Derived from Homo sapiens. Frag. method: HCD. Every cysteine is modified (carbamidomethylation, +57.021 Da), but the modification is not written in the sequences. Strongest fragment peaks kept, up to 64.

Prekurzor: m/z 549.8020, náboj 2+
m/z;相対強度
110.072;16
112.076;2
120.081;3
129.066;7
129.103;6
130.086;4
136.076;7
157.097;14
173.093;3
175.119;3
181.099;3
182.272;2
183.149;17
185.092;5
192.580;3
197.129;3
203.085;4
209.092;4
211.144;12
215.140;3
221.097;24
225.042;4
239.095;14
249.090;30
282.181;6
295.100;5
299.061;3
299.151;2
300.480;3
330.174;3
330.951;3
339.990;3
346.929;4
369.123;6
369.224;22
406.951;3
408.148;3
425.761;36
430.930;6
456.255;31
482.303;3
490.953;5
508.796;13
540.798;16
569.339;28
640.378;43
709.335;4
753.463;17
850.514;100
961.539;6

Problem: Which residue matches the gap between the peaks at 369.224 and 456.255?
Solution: The step is 87.031; serine (S) has residue mass 87.032 and matches it.

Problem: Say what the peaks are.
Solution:
mz,ion
175.119,y1
369.224,y3
456.255,y4
569.339,y5
640.378,y6
753.463,y7
850.514,y8
425.761,y8²⁺
249.090,b2
185.092,b2-CH4SO
221.097,a2
540.798,precursor-H2O²⁺
183.149,internal PL-CO
211.144,internal PL
282.181,internal PLA

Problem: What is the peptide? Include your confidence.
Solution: M[Oxidation]TPLALSPPR [99%]

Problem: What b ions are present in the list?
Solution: b2.

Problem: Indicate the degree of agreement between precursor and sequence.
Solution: Calculation gives m/z 549.8024, hence an error of -0.8 ppm.

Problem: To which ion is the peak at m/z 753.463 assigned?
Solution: m/z 753.463 is identified as y7, representing the last 7 residues (LALSPPR), charge 1+.

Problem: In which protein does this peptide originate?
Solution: Sex comb on midleg-like protein 4 (SCML4, Q8N228), residues 59 to 68.